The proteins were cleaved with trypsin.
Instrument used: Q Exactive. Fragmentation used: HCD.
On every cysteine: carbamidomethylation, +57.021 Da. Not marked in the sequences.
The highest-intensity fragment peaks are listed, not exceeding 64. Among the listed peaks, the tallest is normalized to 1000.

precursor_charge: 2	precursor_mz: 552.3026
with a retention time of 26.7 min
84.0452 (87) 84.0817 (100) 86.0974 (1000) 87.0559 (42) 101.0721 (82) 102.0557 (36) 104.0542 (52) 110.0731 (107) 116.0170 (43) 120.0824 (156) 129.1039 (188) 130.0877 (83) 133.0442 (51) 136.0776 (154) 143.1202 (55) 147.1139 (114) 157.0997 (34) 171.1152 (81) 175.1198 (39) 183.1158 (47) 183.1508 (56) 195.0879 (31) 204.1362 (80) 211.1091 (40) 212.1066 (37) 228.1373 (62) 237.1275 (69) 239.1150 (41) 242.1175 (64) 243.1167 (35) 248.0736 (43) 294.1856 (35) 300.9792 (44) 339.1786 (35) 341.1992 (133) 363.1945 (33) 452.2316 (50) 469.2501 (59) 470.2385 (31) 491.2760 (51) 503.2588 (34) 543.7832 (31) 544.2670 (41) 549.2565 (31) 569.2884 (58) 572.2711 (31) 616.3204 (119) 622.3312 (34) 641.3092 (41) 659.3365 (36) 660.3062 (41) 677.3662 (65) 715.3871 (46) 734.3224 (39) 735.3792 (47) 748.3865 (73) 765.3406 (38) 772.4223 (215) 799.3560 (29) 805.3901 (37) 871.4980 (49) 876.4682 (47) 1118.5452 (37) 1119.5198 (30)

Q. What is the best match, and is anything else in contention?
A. LNQAWSSLGK - 0.99

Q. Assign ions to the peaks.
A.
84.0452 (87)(immonium Q-NH3) 84.0817 (100)(immonium K-NH3) 86.0974 (1000)(immonium L/I) 87.0559 (42)(immonium N) 101.0721 (82)(immonium Q) 102.0557 (36)(?) 104.0542 (52)(?) 110.0731 (107)(?) 116.0170 (43)(?) 120.0824 (156)(?) 129.1039 (188)(y1-H2O) 130.0877 (83)(y1-NH3) 133.0442 (51)(?) 136.0776 (154)(?) 143.1202 (55)(?) 147.1139 (114)(y1) 157.0997 (34)(?) 171.1152 (81)(?) 175.1198 (39)(?) 183.1158 (47)(?) 183.1508 (56)(?) 195.0879 (31)(?) 204.1362 (80)(y2) 211.1091 (40)(b2-NH3) 212.1066 (37)(?) 228.1373 (62)(b2) 237.1275 (69)(?) 239.1150 (41)(?) 242.1175 (64)(?) 243.1167 (35)(?) 248.0736 (43)(?) 294.1856 (35)(?) 300.9792 (44)(?) 339.1786 (35)(y6(2+)) 341.1992 (133)(?) 363.1945 (33)(?) 452.2316 (50)(?) 469.2501 (59)(?) 470.2385 (31)(?) 491.2760 (51)(y5) 503.2588 (34)(?) 543.7832 (31)(parent-NH3(2+)) 544.2670 (41)(?) 549.2565 (31)(?) 569.2884 (58)(?) 572.2711 (31)(?) 616.3204 (119)(?) 622.3312 (34)(?) 641.3092 (41)(?) 659.3365 (36)(?) 660.3062 (41)(?) 677.3662 (65)(y6) 715.3871 (46)(?) 734.3224 (39)(?) 735.3792 (47)(?) 748.3865 (73)(y7) 765.3406 (38)(?) 772.4223 (215)(?) 799.3560 (29)(?) 805.3901 (37)(?) 871.4980 (49)(?) 876.4682 (47)(y8) 1118.5452 (37)(?) 1119.5198 (30)(?)

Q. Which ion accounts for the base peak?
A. Peak at m/z 86.0974, assigned immonium L/I: the immonium ion of leucine or isoleucine.

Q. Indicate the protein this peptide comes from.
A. Spectrin alpha chain, non-erythrocytic 1 (SPTAN1, Q13813), residues 1317 to 1326.